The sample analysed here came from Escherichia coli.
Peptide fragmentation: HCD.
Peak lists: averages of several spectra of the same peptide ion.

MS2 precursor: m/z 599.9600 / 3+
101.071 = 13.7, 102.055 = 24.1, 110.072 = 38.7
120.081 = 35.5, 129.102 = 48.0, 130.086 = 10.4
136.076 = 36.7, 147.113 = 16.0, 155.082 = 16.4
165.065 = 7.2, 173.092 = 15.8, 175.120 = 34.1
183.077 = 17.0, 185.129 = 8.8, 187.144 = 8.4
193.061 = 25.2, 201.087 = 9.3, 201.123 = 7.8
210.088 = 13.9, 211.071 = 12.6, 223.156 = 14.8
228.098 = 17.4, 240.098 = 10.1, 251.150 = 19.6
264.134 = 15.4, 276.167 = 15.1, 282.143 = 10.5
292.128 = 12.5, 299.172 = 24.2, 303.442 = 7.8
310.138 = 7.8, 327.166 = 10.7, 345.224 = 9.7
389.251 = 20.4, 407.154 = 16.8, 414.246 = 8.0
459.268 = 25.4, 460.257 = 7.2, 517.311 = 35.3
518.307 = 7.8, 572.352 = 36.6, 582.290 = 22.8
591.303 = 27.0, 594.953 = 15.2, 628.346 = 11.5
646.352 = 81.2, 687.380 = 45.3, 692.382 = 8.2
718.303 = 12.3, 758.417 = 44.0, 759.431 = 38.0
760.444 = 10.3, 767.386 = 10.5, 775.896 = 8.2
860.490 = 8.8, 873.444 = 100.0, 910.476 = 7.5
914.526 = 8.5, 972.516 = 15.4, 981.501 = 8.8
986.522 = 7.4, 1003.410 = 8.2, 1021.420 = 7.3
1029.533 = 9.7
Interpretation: EAEYKD[Oxidation]WTIEQITR - 99%
Molecular formula: C79H120N20O28 | Theoretical neutral mass: 1796.8581 Da | Matched intensity: 32% | Protein: Tryptophanase (tnaA, P0A853) | Protein positions: 242-255 | Stretches of unproven order: E1-A2, E3-W7
Assigned peaks:
101.071 immonium Q
102.055 a1
136.076 immonium Y
173.092 a2
175.120 y1
183.077 b2-H2O
201.087 b2
276.167 y2
389.251 y3
517.311 y4
518.307 y4 isotope
628.346 y5-H2O
646.352 y5
759.431 y6
760.444 y6 isotope
860.490 y7
1021.420 b8-H2O
1029.533 y8-NH3